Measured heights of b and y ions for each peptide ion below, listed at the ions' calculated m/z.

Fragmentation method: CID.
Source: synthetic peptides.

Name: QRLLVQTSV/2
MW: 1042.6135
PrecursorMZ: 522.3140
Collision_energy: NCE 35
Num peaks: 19
205.118 30 y2+
256.171 1 b4++
285.167 10 b2+
306.166 30 y3+
369.735 8 b6++
398.251 15 b3+
420.259 23 b7++
434.225 57 y4+
458.285 5 y8++
463.775 100 b8++
511.335 32 b4+
533.293 12 y5+
610.404 77 b5+
646.377 3 y6+
738.462 66 b6+
759.461 8 y7+
839.510 44 b7+
915.562 2 y8+
926.542 11 b8+

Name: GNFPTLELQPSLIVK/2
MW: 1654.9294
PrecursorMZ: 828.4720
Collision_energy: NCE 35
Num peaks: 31
246.181 1 y2+
319.140 2 b3+
359.265 5 y3+
416.193 1 b4+
449.292 1 y8++
472.349 1 y4+
513.813 1 y9++
517.241 1 b5+
559.381 1 y5+
570.355 1 y10++
620.879 1 y11++
630.325 9 b6+
656.434 69 y6+
669.406 100 y12++
742.940 37 y13++
759.367 9 b7+
784.493 25 y7+
799.961 1 y14++
872.451 10 b8+
897.577 30 y8+
1000.510 26 b9+
1026.619 33 y9+
1097.563 1 b10+
1139.703 7 y10+
1184.595 1 b11+
1240.751 4 y11+
1297.679 6 b12+
1337.804 20 y12+
1410.763 6 b13+
1484.872 1 y13+
1509.831 5 b14+

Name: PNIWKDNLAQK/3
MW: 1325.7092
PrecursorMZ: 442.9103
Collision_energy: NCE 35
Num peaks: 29
147.113 8 y1+
212.103 54 b2+
230.150 3 y4++
275.171 4 y2+
287.171 1 y5++
320.184 1 b5++
325.187 23 b3+
344.685 3 y6++
346.208 34 y3+
377.698 11 b6++
408.732 22 y7++
434.719 4 b7++
459.293 12 y4+
491.261 3 b8++
501.772 100 y8++
511.266 11 b4+
526.780 2 b9++
558.314 84 y9++
573.336 17 y5+
590.809 11 b10++
615.336 85 y10++
639.361 4 b5+
688.362 25 y6+
754.388 1 b6+
816.457 12 y7+
868.431 1 b7+
981.515 1 b8+
1002.537 4 y8+
1052.552 2 b9+

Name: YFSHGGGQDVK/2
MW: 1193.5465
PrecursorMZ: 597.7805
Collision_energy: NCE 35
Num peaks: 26
246.181 44 y2+
296.629 1 b5++
302.158 1 y6++
311.139 7 b2+
325.140 1 b6++
361.208 2 y3+
398.171 4 b3+
399.199 17 y8++
442.715 67 y9++
475.194 4 b9++
489.267 5 y4+
516.249 17 y10++
524.728 2 b10++
535.230 20 b4+
546.288 4 y5+
592.251 3 b5+
603.310 4 y6+
649.273 2 b6+
660.331 57 y7+
706.294 2 b7+
797.390 22 y8+
834.353 4 b8+
884.422 39 y9+
949.380 100 b9+
1031.490 2 y10+
1048.448 22 b10+

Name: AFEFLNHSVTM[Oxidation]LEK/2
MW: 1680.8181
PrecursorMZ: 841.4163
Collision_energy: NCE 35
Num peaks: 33
276.155 5 y2+
348.155 14 b3+
389.239 9 y3+
480.745 1 y8++
495.224 12 b4+
523.259 1 b9++
536.275 9 y4+
537.766 4 y9++
573.783 11 b10++
594.308 8 y10++
608.308 11 b5+
637.323 28 y5+
647.300 6 b11++
667.842 57 y11++
703.842 4 b12++
722.351 7 b6+
732.364 31 y12++
736.391 21 y6+
768.364 3 b13++
805.898 11 y13++
823.423 100 y7+
859.410 28 b7+
946.442 17 b8+
960.482 45 y8+
1045.510 29 b9+
1074.525 59 y9+
1146.558 11 b10+
1187.609 21 y10+
1293.593 9 b11+
1334.677 12 y11+
1406.677 16 b12+
1463.720 3 y12+
1535.720 24 b13+